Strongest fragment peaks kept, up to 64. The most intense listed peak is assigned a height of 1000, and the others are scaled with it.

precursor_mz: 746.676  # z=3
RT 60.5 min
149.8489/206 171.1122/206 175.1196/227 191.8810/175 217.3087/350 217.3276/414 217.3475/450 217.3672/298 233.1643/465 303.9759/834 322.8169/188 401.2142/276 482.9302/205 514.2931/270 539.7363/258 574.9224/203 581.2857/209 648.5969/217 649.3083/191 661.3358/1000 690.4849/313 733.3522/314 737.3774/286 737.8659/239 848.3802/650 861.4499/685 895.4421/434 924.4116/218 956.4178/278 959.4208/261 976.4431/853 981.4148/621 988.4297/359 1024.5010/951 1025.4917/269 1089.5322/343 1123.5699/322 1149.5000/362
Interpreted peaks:
ion	m/z
y1 +R	175.1196
y6	733.3522
y7 +D	848.3802
y8 +Q	976.4431
y9 +I	1089.5322
b8	981.4148
b9++ +P	539.7363
b10 +A	1149.5000
y8-NH3	959.4208
b17-NH3++	988.4297
Best hit: AYHM[+15.9949]LSDFPAIQDQETEAR [good, 90%]
PTMs: oxidation on M4; Calculated monoisotopic mass: 2237.0059 Da; Intensity explained: 29%; Cleavages seen: 7 of 18; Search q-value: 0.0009; Stretches of unproven order: A1-F8, Q14-A18

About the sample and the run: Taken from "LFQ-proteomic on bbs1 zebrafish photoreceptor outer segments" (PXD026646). The sample under study is from Danio rerio. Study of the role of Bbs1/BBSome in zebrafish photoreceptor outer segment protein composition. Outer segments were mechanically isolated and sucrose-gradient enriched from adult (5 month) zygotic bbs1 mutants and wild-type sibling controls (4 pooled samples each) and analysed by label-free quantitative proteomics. Digestion of the proteins employed trypsin. Acquisition details: instrument Q Exactive HF, fragmentation HCD.